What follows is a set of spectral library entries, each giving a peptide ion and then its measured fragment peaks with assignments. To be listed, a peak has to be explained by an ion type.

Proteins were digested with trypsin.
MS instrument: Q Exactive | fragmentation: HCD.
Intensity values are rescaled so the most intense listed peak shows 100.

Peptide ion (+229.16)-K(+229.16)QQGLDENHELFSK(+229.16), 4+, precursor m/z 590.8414
  102.06   7 [Imm-E]
  110.07   100 [Imm-H]
  120.08   6 [Imm-F]
  230.17   30 [intact tag]
  252.11   2 [internal NH]
  267.11   2 [internal HE]
  294.22   3 [b1 2+]
  358.25   2 [b2 2+]
  376.28   16 [y1]
  381.16   2 [internal ENH]
  422.28   5 [b3 2+]
  450.79   7 [b4 2+]
  463.31   25 [y2]
  503.62   10 [b9 3+]
  507.33   4 [b5 2+]
  546.63   7 [b10 3+]
  564.85   43 [b6 2+]
  587.44   2 [b1]
  610.38   29 [y3]
  629.37   33 [b7 2+]
  677.38   2 [b8-H2O 2+]
  677.88   7 [b8-NH3 2+]
  686.39   77 [b8 2+]
  723.47   23 [y4]
  746.41   5 [b9-NH3 2+]
  754.92   2 [b9 2+]
  834.50   2 [y5-H2O]
  852.51   8 [y5]
  971.56   2 [y6-H2O]
  1214.64   3 [y8-H2O]
Confidence: very strong, 99%

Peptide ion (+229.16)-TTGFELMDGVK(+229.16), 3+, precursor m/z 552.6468
  102.06   13 [Imm-E]
  104.05   24 [Imm-M]
  120.08   30 [Imm-F]
  217.14   4 [internal LM-CO]
  219.08   2 [internal MD-CO]
  230.17   29 [intact tag]
  245.13   2 [internal LM]
  247.08   6 [internal MD]
  277.12   2 [internal FE]
  303.23   3 [a1]
  304.10   5 [internal MDG]
  331.22   9 [b1]
  359.25   2 [y1-NH3]
  376.28   76 [y1]
  432.27   6 [b2]
  461.30   2 [a3]
  471.28   2 [b3-H2O]
  475.35   17 [y2]
  489.29   31 [b3]
  532.37   43 [y3]
  608.37   19 [a4]
  629.39   4 [y4-H2O]
  636.36   36 [b4]
  647.40   34 [y4]
  737.41   26 [a5]
  760.43   2 [y5-H2O]
  765.41   100 [b5]
  778.44   9 [y5]
  850.49   6 [a6]
  860.47   2 [b6-H2O]
  878.49   22 [b6]
  1124.56   2 [b8]
  1181.58   2 [b9]
Confidence: very strong, 99%

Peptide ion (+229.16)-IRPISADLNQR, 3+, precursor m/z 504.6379
  101.07   8 [Imm-Q]
  112.09   16 [Imm-R-NH3]
  158.09   12 [y1-NH3]
  175.12   51 [y1]
  230.17   37 [intact tag]
  250.18   9 [b2 2+]
  286.15   6 [y2-NH3]
  290.20   8 [b3-NH3 2+]
  315.26   7 [a1]
  343.26   14 [b1]
  400.20   7 [y3-NH3]
  417.22   7 [y3]
  482.33   44 [b2-NH3]
  491.80   100 [b7 2+]
  530.31   40 [y4]
  548.34   15 [b8 2+]
  605.37   10 [b9 2+]
  645.34   12 [y5]
  692.47   4 [b4-NH3]
  716.37   9 [y6]
  803.41   28 [y7]
  965.57   4 [b7-NH3]
  982.60   7 [b7]
  1013.55   14 [y9]
Confidence: very strong, 99%

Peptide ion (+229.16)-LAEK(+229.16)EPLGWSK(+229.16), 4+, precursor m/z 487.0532
  102.06   11 [Imm-E]
  159.09   60 [Imm-W]
  216.12   7 [internal GW-CO]
  230.17   70 [intact tag]
  244.11   8 [internal GW]
  315.26   7 [a1]
  316.69   10 [y3-NH3 2+]
  343.26   13 [b1]
  376.28   40 [y1]
  414.29   14 [b2]
  441.80   6 [b4-H2O 2+]
  450.80   37 [b4 2+]
  463.31   76 [y2]
  506.32   5 [b5-H2O 2+]
  515.33   100 [b5 2+]
  543.34   9 [b3]
  563.85   11 [b6 2+]
  620.40   15 [b7 2+]
  648.91   16 [b8 2+]
  687.39   4 [internal AEK(+229.16)E]
  706.41   19 [y4]
Confidence: very strong, 99%

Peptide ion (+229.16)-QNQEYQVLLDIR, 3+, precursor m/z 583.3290
  101.07   15 [Imm-Q]
  102.06   12 [Imm-E]
  112.09   4 [Imm-R-NH3]
  136.08   92 [Imm-Y]
  158.09   6 [y1-NH3]
  175.12   25 [y1]
  185.17   4 [internal VL-CO]
  201.13   8 [internal LD-CO]
  213.16   3 [internal VL]
  229.12   4 [internal LD]
  230.17   24 [intact tag]
  271.18   10 [y2-NH3]
  288.21   100 [y2]
  292.13   7 [internal YQ]
  330.24   7 [a1]
  342.21   6 [internal LLD]
  358.23   19 [b1]
  403.23   8 [y3]
  444.28   3 [a2]
  455.25   4 [b2-NH3]
  472.28   22 [b2]
  516.32   11 [y4]
  572.34   12 [a3]
  600.34   29 [b3]
  629.40   22 [y5]
  701.39   15 [a4]
  712.35   5 [b4-NH3]
  728.47   17 [y6]
  729.38   58 [b4]
  839.50   7 [y7-NH3]
  856.54   9 [y7]
  864.45   4 [a5]
  892.45   14 [b5]
  1019.60   4 [y8]
  1020.50   9 [b6]
Confidence: very strong, 99%

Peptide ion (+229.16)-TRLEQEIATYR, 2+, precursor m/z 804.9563
  112.09   7 [Imm-R-NH3]
  136.08   17 [Imm-Y]
  158.09   9 [y1-NH3]
  175.12   38 [y1]
  230.17   13 [intact tag]
  237.13   8 [internal TY-CO]
  265.12   4 [internal TY]
  321.16   10 [y2-NH3]
  338.19   7 [y2]
  422.21   4 [y3-NH3]
  470.30   4 [b2-NH3]
  487.32   5 [b2]
  493.78   19 [b6 2+]
  510.27   4 [y4]
  550.32   12 [b7 2+]
  583.38   3 [b3-NH3]
  585.84   14 [b8 2+]
  623.36   15 [y5]
  627.36   10 [b9-H2O 2+]
  636.37   11 [b9 2+]
  701.46   3 [a4]
  712.43   9 [b4-NH3]
  729.45   6 [b4]
  795.95   17 [p-H2O 2+]
  796.44   100 [p-NH3 2+]
  840.49   4 [b5-NH3]
  880.46   11 [y7]
  958.56   8 [a6]
  969.53   13 [b6-NH3]
  986.56   11 [b6]
  1009.50   6 [y8]
  1099.64   4 [b7]
  1122.59   9 [y9]
  1142.69   4 [a8]
  1153.65   4 [b8-NH3]
  1170.68   5 [b8]
  1253.72   6 [b9-H2O]
Confidence: very strong, 99%